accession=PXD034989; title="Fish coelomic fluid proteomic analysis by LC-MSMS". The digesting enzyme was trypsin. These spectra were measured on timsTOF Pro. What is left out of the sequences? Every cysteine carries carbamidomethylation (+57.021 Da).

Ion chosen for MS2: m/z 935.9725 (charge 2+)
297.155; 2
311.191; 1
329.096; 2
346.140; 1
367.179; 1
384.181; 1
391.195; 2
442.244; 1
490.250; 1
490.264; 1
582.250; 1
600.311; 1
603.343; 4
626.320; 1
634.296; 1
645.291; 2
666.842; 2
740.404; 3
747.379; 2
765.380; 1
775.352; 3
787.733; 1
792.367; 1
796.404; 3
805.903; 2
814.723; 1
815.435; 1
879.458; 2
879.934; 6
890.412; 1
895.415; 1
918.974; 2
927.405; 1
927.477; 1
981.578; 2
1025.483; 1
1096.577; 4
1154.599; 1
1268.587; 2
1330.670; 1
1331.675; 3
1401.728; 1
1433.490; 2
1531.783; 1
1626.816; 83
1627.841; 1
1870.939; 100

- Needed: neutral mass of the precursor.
  1869.930 Da; that is (m/z − 1.00728) times 2.

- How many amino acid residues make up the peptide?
  Residues: 16.

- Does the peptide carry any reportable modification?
  No, there is none to report.

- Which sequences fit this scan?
  IMPQASFDQLHIVSER
Confidence in the match: high, 99%
Close rivals: none found

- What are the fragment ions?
  PQA internal = 297.155 | y3 = 391.195 | y4 = 490.264 | y5 = 603.343 | y6 = 740.404 | y13++ = 765.380 | b8 = 890.412 | prec-NH3++ = 927.477 | y9 = 1096.577 | b11 = 1268.587 | y11 = 1330.670 | y12 = 1401.728 | y14 = 1626.816 | prec = 1870.939